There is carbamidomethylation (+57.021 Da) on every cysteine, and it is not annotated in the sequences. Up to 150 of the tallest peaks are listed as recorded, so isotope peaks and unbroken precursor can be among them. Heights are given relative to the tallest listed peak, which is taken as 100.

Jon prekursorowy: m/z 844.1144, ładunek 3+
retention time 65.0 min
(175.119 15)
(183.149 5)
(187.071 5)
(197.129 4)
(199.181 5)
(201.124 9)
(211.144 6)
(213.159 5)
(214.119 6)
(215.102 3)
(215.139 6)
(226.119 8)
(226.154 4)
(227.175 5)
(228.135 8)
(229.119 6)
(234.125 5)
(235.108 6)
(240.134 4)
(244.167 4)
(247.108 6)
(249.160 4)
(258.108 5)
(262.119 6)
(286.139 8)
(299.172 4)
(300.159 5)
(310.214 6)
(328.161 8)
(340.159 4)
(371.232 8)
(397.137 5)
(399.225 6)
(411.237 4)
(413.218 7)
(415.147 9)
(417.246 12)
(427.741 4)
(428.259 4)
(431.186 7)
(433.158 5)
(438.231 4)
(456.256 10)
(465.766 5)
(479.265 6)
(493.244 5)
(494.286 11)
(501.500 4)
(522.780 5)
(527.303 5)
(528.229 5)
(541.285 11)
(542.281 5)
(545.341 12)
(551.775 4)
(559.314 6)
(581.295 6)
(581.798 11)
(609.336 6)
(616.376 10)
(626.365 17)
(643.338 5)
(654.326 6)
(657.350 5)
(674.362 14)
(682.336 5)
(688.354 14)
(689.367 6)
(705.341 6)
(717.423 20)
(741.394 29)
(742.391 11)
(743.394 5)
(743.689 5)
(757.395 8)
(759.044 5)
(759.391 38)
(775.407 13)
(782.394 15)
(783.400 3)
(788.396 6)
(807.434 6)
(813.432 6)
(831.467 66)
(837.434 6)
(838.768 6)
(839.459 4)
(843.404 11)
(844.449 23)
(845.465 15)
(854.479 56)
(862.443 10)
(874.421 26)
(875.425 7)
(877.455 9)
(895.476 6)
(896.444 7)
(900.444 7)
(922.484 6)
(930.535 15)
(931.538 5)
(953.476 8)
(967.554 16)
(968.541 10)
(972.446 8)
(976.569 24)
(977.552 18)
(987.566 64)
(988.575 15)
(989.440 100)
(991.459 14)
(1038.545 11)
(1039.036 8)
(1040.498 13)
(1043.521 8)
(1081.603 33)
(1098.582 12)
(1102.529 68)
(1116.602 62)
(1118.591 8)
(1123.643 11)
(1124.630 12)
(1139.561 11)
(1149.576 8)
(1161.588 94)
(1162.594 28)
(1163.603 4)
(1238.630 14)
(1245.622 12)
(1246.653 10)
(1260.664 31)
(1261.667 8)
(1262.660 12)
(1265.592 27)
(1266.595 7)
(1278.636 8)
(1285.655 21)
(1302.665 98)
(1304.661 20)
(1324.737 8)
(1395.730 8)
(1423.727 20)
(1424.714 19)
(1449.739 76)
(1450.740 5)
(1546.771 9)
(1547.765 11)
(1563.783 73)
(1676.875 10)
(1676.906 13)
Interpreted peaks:
| m/z | ion |
|---|---|
| 175.119 | y1 |
| 417.246 | y3 |
| 545.341 | y4 |
| 616.376 | y5 |
| 717.423 | y6 |
| 831.467 | y7 |
| 930.535 | y8 |
| 465.766 | y8^2 |
| 987.566 | y9 |
| 494.286 | y9^2 |
| 1116.602 | y10 |
| 1245.622 | y11 |
| 1302.665 | y12 |
| 1449.739 | y13 |
| 1563.783 | y14 |
| 782.394 | y14^2 |
| 1676.875 | y15 |
| 895.476 | y16^2 |
| 456.256 | b4 |
| 527.303 | b5 |
| 626.365 | b6 |
| 741.394 | b7 |
| 854.479 | b8 |
| 427.741 | b8^2 |
| 967.554 | b9 |
| 1081.603 | b10 |
| 643.338 | b12^2 |
| 1098.582 | y10-H2O |
| 1285.655 | y12-NH3 |
| 1546.771 | y14-NH3 |
| 226.119 | b2-NH3 |
| 340.159 | b3-NH3 |
| 609.336 | b6-NH3 |
| 837.434 | b8-NH3 |
| 187.071 | internal GE |
| 199.181 | internal II-CO |
| 201.124 | internal DI-CO |
| 214.119 | internal NV |
| 215.102 | internal VD |
| 227.175 | internal II |
| 228.135 | internal IN |
| 229.119 | internal DI |
| 234.125 | internal NF-CO |
| 262.119 | internal NF |
| 286.139 | internal AVD |
| 328.161 | internal NNV |
| 371.232 | internal KLE |
| 399.225 | internal AVDI |
| 931.538 | y8 M+1 |
| 988.575 | y9 M+1 |
| 1450.740 | y13 M+1 |
| 1547.765 | y14-NH3 M+1 |
Putative IDs:
1) KNNVAVDIINFGEEGVNTAKLER: 99%
Bond coverage: 18 of 22; Source protein: Proteasome regulatory particle base subunit (RPN10, Q59X29); Residues: 134-156; Species: Candida albicans; Order not shown by the fragments: K1-V4, L21-E22

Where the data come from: Sample organism: Candida albicans. Sample details: strain: T0; genotype: wild type; material: cells; medium: YPD; time: exponential phase (OD 1.0-1.5). Proteolysis: trypsin. Spectra were acquired on Q Exactive.